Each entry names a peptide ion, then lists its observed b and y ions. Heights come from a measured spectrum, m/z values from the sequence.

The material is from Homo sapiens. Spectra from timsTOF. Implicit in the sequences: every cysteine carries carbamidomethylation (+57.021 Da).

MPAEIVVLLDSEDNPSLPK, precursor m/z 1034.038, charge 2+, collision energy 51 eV
pic 244.166 / 64 <y2>, pic 357.250 / 100 <y3>, pic 429.180 / 23 <b4>, pic 541.334 / 41 <y5>, pic 542.264 / 60 <b5>,
pic 641.333 / 64 <b6>, pic 655.377 / 98 <y6>, pic 740.401 / 49 <b7>, pic 853.485 / 59 <b8>, pic 966.569 / 40 <b9>,
pic 986.479 / 27 <y9>, pic 1101.506 / 53 <y10>, pic 1214.590 / 62 <y11>, pic 1525.811 / 37 <y14>

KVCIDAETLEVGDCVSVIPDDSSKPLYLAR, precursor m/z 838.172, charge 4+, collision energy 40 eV
pic 344.178 / 15 <b6 2+>, pic 459.223 / 31 <b8 2+>, pic 501.285 / 43 <b4>, pic 515.766 / 37 <b9 2+>, pic 580.287 / 31 <b10 2+>,
pic 616.312 / 48 <b5>, pic 629.821 / 51 <b11 2+>, pic 681.357 / 70 <y12 2+>, pic 687.349 / 28 <b6>, pic 732.440 / 36 <y6>,
pic 737.899 / 56 <y13 2+>, pic 795.861 / 38 <b14 2+>, pic 816.392 / 15 <b7>, pic 830.949 / 100 <y15 2+>, pic 860.535 / 16 <y7>,
pic 880.483 / 43 <y16 2+>, pic 917.440 / 33 <b8>, pic 960.498 / 29 <y17 2+>, pic 1018.012 / 25 <y18 2+>, pic 1030.524 / 42 <b9>,
pic 1034.599 / 23 <y9>, pic 1046.523 / 50 <y19 2+>, pic 1096.057 / 42 <y20 2+>, pic 1149.626 / 6 <y10>, pic 1158.540 / 16 <b21 2+>,
pic 1159.566 / 23 <b10>, pic 1160.578 / 28 <y21 2+>, pic 1264.653 / 20 <y11>, pic 1361.706 / 5 <y12>

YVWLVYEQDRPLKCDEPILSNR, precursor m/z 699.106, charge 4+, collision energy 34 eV
pic 263.139 / 8 <b2>, pic 376.194 / 71 <y3>, pic 449.218 / 60 <b3>, pic 489.278 / 46 <y4>, pic 552.261 / 58 <y9 2+>,
pic 562.302 / 66 <b4>, pic 602.362 / 40 <y5>, pic 616.309 / 52 <y10 2+>, pic 661.371 / 100 <b5>, pic 699.415 / 83 <y6>,
pic 721.377 / 58 <y12 2+>, pic 799.428 / 58 <y13 2+>, pic 824.434 / 66 <b6>, pic 828.457 / 40 <y7>, pic 856.941 / 83 <y14 2+>,
pic 920.970 / 59 <y15 2+>, pic 943.484 / 39 <y8>, pic 985.492 / 35 <y16 2+>, pic 1067.023 / 45 <y17 2+>, pic 1103.515 / 53 <y9>,
pic 1116.557 / 43 <y18 2+>, pic 1173.099 / 26 <y19 2+>, pic 1196.562 / 18 <b9>, pic 1231.610 / 35 <y10>

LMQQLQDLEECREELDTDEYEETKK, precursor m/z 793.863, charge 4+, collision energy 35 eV
pic 373.190 / 65 <b3>, pic 376.255 / 69 <y3>, pic 399.206 / 100 <y6 2+>, pic 501.249 / 51 <b4>, pic 614.333 / 56 <b5>,
pic 797.404 / 22 <y6>, pic 901.906 / 78 <b14 2+>, pic 926.447 / 61 <y7>, pic 1015.962 / 56 <b16 2+>, pic 1041.474 / 42 <y8>,
pic 1101.971 / 49 <y17 2+>, pic 1216.026 / 46 <y19 2+>

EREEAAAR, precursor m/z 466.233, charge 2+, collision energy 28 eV
pic 388.230 / 69 <y4>, pic 415.194 / 47 <b3>, pic 517.273 / 39 <y5>, pic 544.236 / 22 <b4>, pic 615.273 / 33 <b5>,
pic 646.315 / 32 <y6>, pic 686.310 / 100 <b6>, pic 757.348 / 49 <b7>

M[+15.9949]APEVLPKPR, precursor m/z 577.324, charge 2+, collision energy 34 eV
pic 272.172 / 100 <y2>, pic 400.267 / 61 <y3>, pic 445.175 / 23 <b4>, pic 497.319 / 66 <y4>, pic 610.404 / 67 <y5>,
pic 709.472 / 51 <y6>, pic 838.515 / 41 <y7>, pic 935.567 / 52 <y8>

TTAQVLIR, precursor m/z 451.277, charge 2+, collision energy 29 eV
pic 288.203 / 17 <y2>, pic 401.287 / 17 <y3>, pic 402.198 / 6 <b4>, pic 500.355 / 66 <y4>, pic 614.351 / 12 <b6>,
pic 628.414 / 60 <y5>, pic 699.451 / 100 <y6>, pic 800.499 / 25 <y7>

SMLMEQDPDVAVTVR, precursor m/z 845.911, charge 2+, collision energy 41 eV
pic 332.164 / 34 <b3>, pic 375.235 / 34 <y3>, pic 463.204 / 37 <b4>, pic 474.303 / 23 <y4>, pic 545.341 / 33 <y5>,
pic 592.247 / 20 <b5>, pic 644.409 / 21 <y6>, pic 720.305 / 10 <b6>, pic 759.436 / 28 <y7>, pic 835.332 / 21 <b7>,
pic 856.489 / 100 <y8>, pic 971.516 / 26 <y9>, pic 1047.412 / 24 <b9>, pic 1099.574 / 21 <y10>, pic 1228.617 / 17 <y11>,
pic 1359.657 / 10 <y12>, pic 1472.741 / 8 <y13>